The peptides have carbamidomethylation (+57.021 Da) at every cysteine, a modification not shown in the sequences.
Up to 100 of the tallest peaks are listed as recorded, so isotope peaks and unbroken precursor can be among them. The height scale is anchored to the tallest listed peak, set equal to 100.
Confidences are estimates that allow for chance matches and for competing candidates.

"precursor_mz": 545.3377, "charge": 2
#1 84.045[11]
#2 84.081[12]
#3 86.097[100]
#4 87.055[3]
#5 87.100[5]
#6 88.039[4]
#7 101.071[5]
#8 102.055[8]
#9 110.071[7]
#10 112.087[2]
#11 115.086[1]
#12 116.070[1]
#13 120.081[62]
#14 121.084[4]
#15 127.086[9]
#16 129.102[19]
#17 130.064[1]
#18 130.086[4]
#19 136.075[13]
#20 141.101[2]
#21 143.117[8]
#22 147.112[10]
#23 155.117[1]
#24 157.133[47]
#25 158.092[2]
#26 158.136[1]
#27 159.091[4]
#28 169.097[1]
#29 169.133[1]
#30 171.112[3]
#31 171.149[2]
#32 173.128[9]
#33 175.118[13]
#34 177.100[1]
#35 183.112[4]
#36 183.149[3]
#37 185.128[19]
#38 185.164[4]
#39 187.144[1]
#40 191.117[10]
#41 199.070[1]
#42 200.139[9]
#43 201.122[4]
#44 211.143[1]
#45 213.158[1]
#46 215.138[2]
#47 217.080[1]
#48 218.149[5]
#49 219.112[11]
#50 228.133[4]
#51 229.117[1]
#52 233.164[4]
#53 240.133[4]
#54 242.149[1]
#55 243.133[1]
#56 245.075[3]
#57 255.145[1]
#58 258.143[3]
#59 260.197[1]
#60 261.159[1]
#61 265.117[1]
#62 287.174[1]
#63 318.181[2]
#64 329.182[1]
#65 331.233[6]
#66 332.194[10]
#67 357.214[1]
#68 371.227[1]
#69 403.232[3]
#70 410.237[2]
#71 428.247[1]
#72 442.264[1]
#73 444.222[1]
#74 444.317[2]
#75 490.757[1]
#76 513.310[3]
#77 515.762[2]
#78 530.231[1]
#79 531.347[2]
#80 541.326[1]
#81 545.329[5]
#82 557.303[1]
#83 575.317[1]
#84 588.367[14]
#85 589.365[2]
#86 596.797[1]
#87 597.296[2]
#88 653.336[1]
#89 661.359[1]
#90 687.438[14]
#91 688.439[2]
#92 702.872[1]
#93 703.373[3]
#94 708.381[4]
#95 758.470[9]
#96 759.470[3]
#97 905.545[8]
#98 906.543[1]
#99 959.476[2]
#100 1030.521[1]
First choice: AIFAVGSILAK
Posterior probability: 99%
Modified residues: none | Formula: C52H88N12O13 | Theoretical neutral mass: 1088.6594 Da | Explained intensity: 71% | Bonds covered: 9 of 10 | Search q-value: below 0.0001 | Protein: VWFA domain-containing protein (PHATRDRAFT_27447, B7FZ88) | Protein's organism: Phaeodactylum tricornutum | Residues the ladder does not order: A1-I2
Ions assigned:
| m/z | ion |
|---|---|
| 84.08 | imm K-NH3 |
| 86.10 | imm L/I |
| 87.10 | imm L/I isotope |
| 120.08 | imm F |
| 121.08 | imm F isotope |
| 129.10 | y1-H2O+ |
| 130.09 | y1-NH3+ |
| 143.12 | int. AV-CO |
| 147.11 | y1+ |
| 157.13 | a2+ |
| 158.14 | a2+ isotope |
| 171.11 | int. AV |
| 185.13 | b2+ |
| 191.12 | int. FA-CO |
| 200.14 | y2-H2O+ |
| 201.12 | y2-NH3+ |
| 218.15 | y2+ |
| 219.11 | int. FA |
| 228.13 | int. AVG |
| 233.16 | int. IF-CO |
| 240.13 | int. GSI-H2O |
| 258.14 | int. GSI |
| 261.16 | int. IF |
| 318.18 | int. FAV |
| 331.23 | y3+ |
| 332.19 | b3+ |
| 357.21 | int. VGSI |
| 371.23 | y8-NH3++ |
| 403.23 | b4+ |
| 444.32 | y4+ |
| 531.35 | y5+ |
| 588.37 | y6+ |
| 589.37 | y6+ isotope |
| 687.44 | y7+ |
| 688.44 | y7+ isotope |
| 758.47 | y8+ |
| 759.47 | y8+ isotope |
| 905.55 | y9+ |
| 906.54 | y9+ isotope |

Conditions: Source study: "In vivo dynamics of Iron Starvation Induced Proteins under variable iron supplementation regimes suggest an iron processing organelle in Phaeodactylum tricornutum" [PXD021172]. In terms of species, the sample is from Phaeodactylum tricornutum. Sample conditions: material: cells. Proteolytic enzyme: trypsin. The instrument was Q Exactive Plus.